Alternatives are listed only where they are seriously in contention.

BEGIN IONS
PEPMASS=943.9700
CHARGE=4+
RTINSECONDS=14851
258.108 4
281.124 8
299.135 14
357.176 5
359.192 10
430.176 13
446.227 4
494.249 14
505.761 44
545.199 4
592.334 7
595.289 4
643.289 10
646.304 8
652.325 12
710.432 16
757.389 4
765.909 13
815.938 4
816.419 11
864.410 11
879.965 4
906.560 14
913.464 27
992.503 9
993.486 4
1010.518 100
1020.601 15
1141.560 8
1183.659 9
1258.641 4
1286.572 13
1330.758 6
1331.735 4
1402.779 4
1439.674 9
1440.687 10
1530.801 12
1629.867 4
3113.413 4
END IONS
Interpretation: LVLNRNPVNYFAEVEQIAFDPSN(+0.98)MPPGIEASPDK
Estimated confidence: low, 45%
Also possible: LVLNRNPVNYFAEVEQ(+0.98)IAFDPSNMPPGIEASPDK, very low, 35%; LVLNRNPVNYFAEVEQIAFDPSNMPPGIEASPDK as its M+1 isotope, very low, 10%
Protein: Catalase (CAT, P04040)
Taxon: Homo sapiens
Observed mass: 3771.851 Da
Peak annotations under the best match: 258.11 [int EQ]; 357.18 [int VEQ]; 359.19 [y3]; 446.23 [y4]; 505.76 [y10 2+]; 592.33 [b10 2+]; 646.30 [y6]; 710.43 [b6]; 757.39 [b13-NH3 2+]; 765.91 [b13 2+]; 816.42 [y8]; 879.97 [b15 2+]; 906.56 [b8]; 913.46 [y9]; 992.50 [y10-H2O]; 993.49 [y10-NH3]; 1010.52 [y10]; 1020.60 [b9]; 1141.56 [y11]; 1183.66 [b10]; 1440.69 [y14]; 1530.80 [b13]; 1629.87 [b14]

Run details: The sample derives from Homo sapiens. Proteolysis: trypsin. Fragmentation type: HCD.